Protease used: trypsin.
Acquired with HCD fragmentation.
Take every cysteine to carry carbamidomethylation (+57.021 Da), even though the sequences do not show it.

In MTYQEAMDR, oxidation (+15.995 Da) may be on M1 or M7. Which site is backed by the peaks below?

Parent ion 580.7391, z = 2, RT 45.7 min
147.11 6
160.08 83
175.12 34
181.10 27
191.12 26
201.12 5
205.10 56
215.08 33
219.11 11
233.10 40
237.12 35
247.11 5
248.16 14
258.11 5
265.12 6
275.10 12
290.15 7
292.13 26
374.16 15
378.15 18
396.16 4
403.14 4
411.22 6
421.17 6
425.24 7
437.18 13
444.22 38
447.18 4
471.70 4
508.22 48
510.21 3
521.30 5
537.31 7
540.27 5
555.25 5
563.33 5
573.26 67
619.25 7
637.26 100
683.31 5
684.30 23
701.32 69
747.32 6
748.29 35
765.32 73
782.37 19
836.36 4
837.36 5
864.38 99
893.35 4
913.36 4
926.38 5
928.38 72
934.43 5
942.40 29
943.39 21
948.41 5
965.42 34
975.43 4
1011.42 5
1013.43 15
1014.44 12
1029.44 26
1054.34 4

A modification at M7 accounts for y5 at 637.26, y6 at 765.32 and y7 at 928.38, whereas one at M1 does not. Site: M7. Peptide: MTYQEAM(ox)DR.

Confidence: 99%
Assigned peaks: [(175.12, "y1"), (205.10, "a2"), (215.08, "b2-18"), (233.10, "b2"), (237.12, "int TY-28"), (247.11, "int TY-18"), (258.11, "int QE"), (265.12, "int TY"), (290.15, "y2"), (292.13, "int YQ"), (374.16, "y6-18^2"), (378.15, "b3-18"), (396.16, "b3"), (421.17, "int YQE"), (437.18, "y3"), (444.22, "y4-64"), (508.22, "y4"), (573.26, "y5-64"), (619.25, "y5-18"), (637.26, "y5"), (701.32, "y6-64"), (747.32, "y6-18"), (748.29, "y6-17"), (765.32, "y6"), (864.38, "y7-64"), (928.38, "y7"), (965.42, "y8-64"), (1011.42, "y8-18"), (1029.44, "y8")]
Probably co-isolated: FACNQEYTK, 2+, precursor 580.76. Ions: y1 147.11, b2 219.11, y2 248.16, y3 411.22, y4 540.27, y6 782.37, y7 942.40